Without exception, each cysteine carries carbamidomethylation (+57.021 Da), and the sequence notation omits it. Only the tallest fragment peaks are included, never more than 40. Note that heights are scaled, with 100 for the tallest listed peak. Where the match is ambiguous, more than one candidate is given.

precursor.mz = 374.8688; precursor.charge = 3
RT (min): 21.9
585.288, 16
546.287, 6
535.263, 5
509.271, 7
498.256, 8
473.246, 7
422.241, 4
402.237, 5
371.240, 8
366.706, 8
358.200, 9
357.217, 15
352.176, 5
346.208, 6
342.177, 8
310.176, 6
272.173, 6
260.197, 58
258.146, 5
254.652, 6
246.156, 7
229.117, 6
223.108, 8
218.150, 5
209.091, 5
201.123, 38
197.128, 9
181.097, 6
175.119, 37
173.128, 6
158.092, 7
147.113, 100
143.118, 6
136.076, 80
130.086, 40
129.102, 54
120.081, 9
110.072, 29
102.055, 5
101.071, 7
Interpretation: QPTLHGSPSAK
Probability: 0.99
Modified residues: none
Monoisotopic mass: 1121.5829 Da
Precursor error: +1.5 ppm
Share of listed intensity explained: 46%
Bonds covered: 5 of 10
Stretches of unproven order: Q1-L4, G6-S7, P8-S9
Interpreted peaks: 147.113 [y1]; 129.102 [y1-18]; 130.086 [y1-17]; 201.123 [y2-17]; 110.072 [imm. H]; 342.177 [y7^2]; 101.071 [a1]; 546.287 [y6]; 402.237 [y4]; 218.150 [y2]; 209.091 [b2-17]; 352.176 [b7-18^2]; 422.241 [b4-18]

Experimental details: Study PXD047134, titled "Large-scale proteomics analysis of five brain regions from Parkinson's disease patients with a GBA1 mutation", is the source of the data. Taxonomy: Homo sapiens. Non-targeted proteomics of post-mortem brain tissue from Parkinson's disease patients with a GBA1 mutation, idiopathic Parkinson's disease patients and matched controls. The study asks how protein levels and pathways differ between these groups across five brain regions. Recorded for this sample: material: brain tissue; clinical group: idiopathic Parkinson's disease. The digesting enzyme was trypsin. Instrument: Q Exactive HF (fragmentation by HCD).